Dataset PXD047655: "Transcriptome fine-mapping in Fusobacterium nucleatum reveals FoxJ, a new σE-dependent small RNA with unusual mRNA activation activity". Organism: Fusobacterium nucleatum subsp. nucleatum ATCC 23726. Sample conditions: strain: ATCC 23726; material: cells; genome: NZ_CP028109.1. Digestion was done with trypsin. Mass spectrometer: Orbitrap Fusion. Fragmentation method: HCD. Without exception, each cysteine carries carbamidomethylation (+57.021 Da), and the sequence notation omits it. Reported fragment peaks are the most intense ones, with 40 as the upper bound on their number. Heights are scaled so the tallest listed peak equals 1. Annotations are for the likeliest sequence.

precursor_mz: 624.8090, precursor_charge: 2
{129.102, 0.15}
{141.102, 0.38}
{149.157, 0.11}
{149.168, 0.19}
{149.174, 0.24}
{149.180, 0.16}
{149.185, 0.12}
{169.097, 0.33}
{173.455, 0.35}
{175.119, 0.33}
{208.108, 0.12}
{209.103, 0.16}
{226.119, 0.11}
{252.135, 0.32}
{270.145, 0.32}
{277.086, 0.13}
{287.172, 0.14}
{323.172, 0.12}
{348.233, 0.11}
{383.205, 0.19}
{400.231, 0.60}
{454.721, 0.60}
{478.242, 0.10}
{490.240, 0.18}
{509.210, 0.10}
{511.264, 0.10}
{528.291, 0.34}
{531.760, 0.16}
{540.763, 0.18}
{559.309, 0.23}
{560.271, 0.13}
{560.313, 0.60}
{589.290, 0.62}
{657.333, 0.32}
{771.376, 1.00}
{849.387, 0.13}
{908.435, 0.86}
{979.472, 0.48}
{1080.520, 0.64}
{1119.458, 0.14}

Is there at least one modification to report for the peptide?
No, none.

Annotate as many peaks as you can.
141.102 (a2); 169.097 (b2); 175.119 (y1); 209.103 (internal AH); 226.119 (internal QP); 252.135 (b3-H2O); 270.145 (b3); 323.172 (b4-H2O); 383.205 (y3-NH3); 400.231 (y3); 454.721 (y7²⁺); 478.242 (b5); 490.240 (y8²⁺); 509.210 (internal HNEQ); 511.264 (y4-NH3); 528.291 (y4); 531.760 (y9-H2O²⁺); 540.763 (y9²⁺); 589.290 (y10²⁺); 657.333 (y5); 771.376 (y6); 849.387 (b8); 908.435 (y7); 979.472 (y8); 1080.520 (y9)

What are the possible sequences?
APTAHNEQPQR
Reliability: 99%
Next best: none

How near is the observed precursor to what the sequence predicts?
A theoretical m/z of 624.8076 puts the error at +2.2 ppm.

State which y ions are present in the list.
y1, y3, y4, y5, y6, y7, y8, y9 and y10.

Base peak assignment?
m/z 771.376: y6, the last 6 residues (NEQPQR), charge 1+.